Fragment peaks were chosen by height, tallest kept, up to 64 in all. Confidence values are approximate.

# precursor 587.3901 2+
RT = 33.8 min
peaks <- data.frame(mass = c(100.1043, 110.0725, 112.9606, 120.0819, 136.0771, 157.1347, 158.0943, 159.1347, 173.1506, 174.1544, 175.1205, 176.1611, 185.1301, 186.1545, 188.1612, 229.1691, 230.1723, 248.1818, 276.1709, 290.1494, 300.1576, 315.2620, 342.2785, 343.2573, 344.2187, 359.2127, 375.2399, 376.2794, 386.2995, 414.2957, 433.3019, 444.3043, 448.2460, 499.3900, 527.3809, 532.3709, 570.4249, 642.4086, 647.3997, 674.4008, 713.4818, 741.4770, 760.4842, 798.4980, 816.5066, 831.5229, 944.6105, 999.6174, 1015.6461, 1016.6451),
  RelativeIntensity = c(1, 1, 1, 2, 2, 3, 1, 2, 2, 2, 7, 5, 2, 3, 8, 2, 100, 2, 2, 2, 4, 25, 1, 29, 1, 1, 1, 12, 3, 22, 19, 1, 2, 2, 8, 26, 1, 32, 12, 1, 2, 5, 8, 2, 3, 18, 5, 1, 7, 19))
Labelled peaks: 376.2794 is y1 +K[+229.1629] | 433.3019 is y2 +G | 532.3709 is y3 +V | 647.3997 is y4 +D | 760.4842 is y5 +L | 831.5229 is y6 +A | 343.2573 is b1 +[+229.1629]-I | 414.2957 is b2 +A | 527.3809 is b3 +L | 642.4086 is b4 +D | 741.4770 is b5 +V | 798.4980 is b6 +G | 315.2620 is a1 | 386.2995 is a2 | 499.3900 is a3 | 713.4818 is a5 | 157.1347 is internal-AL-CO | 185.1301 is internal-AL | 300.1576 is internal-ALD | 230.1723 is intact tag
Match: [+229.1629]-IALDVGK[+229.1629]
Match confidence: 0.99
Other candidates: none close
PTMs: a TMT 6/10/11-plex tag on the N-terminus and a TMT 6/10/11-plex tag on K7
Monoisotopic mass: 1172.7535 Da
Precursor error: +10.4 ppm
Intensity explained: 78%
Cleavages seen: 6 of 6
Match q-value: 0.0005

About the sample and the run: The proteins had been digested by trypsin. These are HCD spectra.